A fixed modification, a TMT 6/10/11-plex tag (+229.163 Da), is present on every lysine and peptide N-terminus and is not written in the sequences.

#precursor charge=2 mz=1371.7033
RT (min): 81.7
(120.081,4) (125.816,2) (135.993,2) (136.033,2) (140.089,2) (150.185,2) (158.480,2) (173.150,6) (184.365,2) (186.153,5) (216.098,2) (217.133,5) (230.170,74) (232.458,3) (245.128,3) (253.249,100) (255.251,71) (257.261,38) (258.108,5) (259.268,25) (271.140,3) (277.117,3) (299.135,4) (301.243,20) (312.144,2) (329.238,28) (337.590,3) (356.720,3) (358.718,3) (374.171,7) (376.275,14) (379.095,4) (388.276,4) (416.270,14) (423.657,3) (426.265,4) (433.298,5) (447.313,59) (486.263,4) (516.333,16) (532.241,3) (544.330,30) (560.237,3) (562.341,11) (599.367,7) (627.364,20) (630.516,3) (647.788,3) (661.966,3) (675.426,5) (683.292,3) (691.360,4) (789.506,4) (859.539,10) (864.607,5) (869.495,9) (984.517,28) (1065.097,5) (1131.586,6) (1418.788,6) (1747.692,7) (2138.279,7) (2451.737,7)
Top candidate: VSQM[Oxidation]IEDFEPFEGEALLDAK
Match confidence: high, 99%
Mods: oxidation on M4; Molecular formula: C117[13C]8H194N24[15N]2O40S; Monoisotopic mass: 2741.3875 Da; Intensity explained: 50%; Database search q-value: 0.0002; Measured neutral mass: 2741.392 Da
Explained peaks:
(120.081,4) [Imm-F] (125.816,2) [?] (135.993,2) [?] (136.033,2) [?] (140.089,2) [?] (150.185,2) [?] (158.480,2) [?] (173.150,6) [?] (184.365,2) [?] (186.153,5) [?] (216.098,2) [?] (217.133,5) [?] (230.170,74) [tag ion] (232.458,3) [?] (245.128,3) [?] (253.249,100) [?] (255.251,71) [?] (257.261,38) [?] (258.108,5) [internal GEA] (259.268,25) [?] (271.140,3) [?] (277.117,3) [?] (299.135,4) [?] (301.243,20) [a1] (312.144,2) [?] (329.238,28) [b1] (337.590,3) [?] (356.720,3) [?] (358.718,3) [?] (374.171,7) [internal FEP] (376.275,14) [y1] (379.095,4) [?] (388.276,4) [a2] (416.270,14) [b2] (423.657,3) [?] (426.265,4) [?] (433.298,5) [?] (447.313,59) [y2] (486.263,4) [?] (516.333,16) [a3] (532.241,3) [?] (544.330,30) [b3] (560.237,3) [internal PFEGE] (562.341,11) [y3] (599.367,7) [?] (627.364,20) [b4-CH4SO] (630.516,3) [?] (647.788,3) [?] (661.966,3) [?] (675.426,5) [y4] (683.292,3) [?] (691.360,4) [b4] (789.506,4) [?] (859.539,10) [y6] (864.607,5) [?] (869.495,9) [b6-CH4SO] (984.517,28) [b7-CH4SO] (1065.097,5) [?] (1131.586,6) [b8-CH4SO] (1418.788,6) [?] (1747.692,7) [?] (2138.279,7) [?] (2451.737,7) [?]

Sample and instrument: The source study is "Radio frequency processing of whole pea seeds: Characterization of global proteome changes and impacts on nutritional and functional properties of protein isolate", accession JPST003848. Species of origin: Lathyrus oleraceus subsp. oleraceus. The peptides result from digestion with trypsin. Measured on Q Exactive.